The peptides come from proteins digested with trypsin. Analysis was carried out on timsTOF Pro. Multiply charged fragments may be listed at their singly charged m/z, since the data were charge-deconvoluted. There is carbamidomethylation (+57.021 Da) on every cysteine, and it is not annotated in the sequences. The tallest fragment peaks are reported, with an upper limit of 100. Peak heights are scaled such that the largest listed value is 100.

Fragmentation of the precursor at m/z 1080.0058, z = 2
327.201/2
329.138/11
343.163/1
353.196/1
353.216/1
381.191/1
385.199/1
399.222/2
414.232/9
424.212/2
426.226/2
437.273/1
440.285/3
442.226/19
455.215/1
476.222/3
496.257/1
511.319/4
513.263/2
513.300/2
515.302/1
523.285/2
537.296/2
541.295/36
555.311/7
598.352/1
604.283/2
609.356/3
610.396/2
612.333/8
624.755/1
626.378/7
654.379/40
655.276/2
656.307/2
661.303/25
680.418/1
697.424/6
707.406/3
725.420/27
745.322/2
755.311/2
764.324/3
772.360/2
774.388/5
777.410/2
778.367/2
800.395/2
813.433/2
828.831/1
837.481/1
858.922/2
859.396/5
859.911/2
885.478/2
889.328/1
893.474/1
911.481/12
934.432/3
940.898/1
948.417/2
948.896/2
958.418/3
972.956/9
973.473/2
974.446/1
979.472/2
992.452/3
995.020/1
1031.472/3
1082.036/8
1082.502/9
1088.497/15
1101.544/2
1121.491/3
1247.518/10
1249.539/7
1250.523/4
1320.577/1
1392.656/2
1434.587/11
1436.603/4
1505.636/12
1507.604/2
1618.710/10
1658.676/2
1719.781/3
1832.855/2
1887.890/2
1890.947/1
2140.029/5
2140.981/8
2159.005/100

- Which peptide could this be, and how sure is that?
  DVGGIVLAN(deam)ACGPCIGQWDR (good)

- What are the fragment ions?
  2159.01 p | 654.38 b7 | 541.30 b6 | 725.42 b8 | 661.30 y5 | 442.23 b5 | 1088.50 y9 | 1505.64 y13 | 911.48 b10 | 1434.59 y12 | 1618.71 y14 | 414.23 a5 | 972.96 y18++ | 697.42 a8 | 859.40 y15++ | 774.39 y6 | 707.41 b8-H2O | 476.22 y3 | 1031.47 y8 | 934.43 y7 | 1887.89 y17 | 513.30 a6 | 604.28 y4 | 424.21 b5-H2O | 399.22 int(VLAN(deam)) | 327.20 int(VGGI) | 523.29 b6-H2O | 624.76 y10++ | 893.47 b10-H2O

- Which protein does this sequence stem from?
  Aconitate hydratase, mitochondrial (Aco2, Q99KI0), residues 438 to 457.

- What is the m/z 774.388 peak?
  The m/z 774.388 peak is y6, meaning the last 6 residues (IGQWDR), charge 1+.